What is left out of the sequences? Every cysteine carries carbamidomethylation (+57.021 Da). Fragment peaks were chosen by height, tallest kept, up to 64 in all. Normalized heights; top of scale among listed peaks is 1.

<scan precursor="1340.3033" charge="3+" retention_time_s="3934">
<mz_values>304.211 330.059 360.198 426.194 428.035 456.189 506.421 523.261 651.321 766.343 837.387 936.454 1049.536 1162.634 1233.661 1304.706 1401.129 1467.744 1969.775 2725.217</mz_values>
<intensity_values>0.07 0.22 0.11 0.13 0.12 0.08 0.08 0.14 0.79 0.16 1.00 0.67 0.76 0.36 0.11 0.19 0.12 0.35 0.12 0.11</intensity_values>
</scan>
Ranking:
  LVAEAACAEGETIHNMPGGVDSDQVYAALLVADQYGQR	90%
Chemical formula: C171H268N48O60S2
Theoretical neutral mass: 4017.8837 Da
Intensity explained: 81%
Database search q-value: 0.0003
Neutral mass: 4017.888 Da
Residues whose order the peaks leave open: L1-V25, G36-R38
Labelled peaks: y3 at 360.198, y4 at 523.261, y5 at 651.321, y6 at 766.343, y7 at 837.387, y8 at 936.454, y9 at 1049.536, y10 at 1162.634, y11 at 1233.661, y12 at 1304.706, y13 at 1467.744

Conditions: Enzyme: trypsin.